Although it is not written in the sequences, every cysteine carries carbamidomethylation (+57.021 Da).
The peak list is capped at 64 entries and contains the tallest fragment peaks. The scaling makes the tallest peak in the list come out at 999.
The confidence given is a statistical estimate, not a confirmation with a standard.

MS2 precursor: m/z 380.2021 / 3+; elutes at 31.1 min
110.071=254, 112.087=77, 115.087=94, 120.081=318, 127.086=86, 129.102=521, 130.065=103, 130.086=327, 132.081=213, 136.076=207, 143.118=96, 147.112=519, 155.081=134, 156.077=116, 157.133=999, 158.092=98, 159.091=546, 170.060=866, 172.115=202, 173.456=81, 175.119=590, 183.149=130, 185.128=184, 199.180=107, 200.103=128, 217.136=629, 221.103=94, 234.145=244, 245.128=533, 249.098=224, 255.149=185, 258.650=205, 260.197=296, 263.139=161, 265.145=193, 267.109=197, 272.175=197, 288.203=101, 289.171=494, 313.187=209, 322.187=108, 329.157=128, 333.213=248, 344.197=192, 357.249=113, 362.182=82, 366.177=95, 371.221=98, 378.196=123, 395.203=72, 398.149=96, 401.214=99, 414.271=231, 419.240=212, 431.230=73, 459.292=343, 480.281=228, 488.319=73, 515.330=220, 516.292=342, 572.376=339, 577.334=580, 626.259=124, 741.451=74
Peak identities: 147.112 y1, 260.197 y2, 357.249 y3, 414.271 y4, 741.451 y7, 398.149 b3, 626.259 b5, 129.102 y1-H2O, 130.086 y1-NH3, 110.071 imm H
Shortlist:
- MEHLDVGPLK, probability 90%
Formula: C50H83N13O15S
Precursor mass error: -0.7 ppm
Explained intensity: 17%
Bond coverage: 6 of 9
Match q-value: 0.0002

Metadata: Proteins were digested with trypsin. The spectra come from Orbitrap Fusion, and fragmentation was by HCD.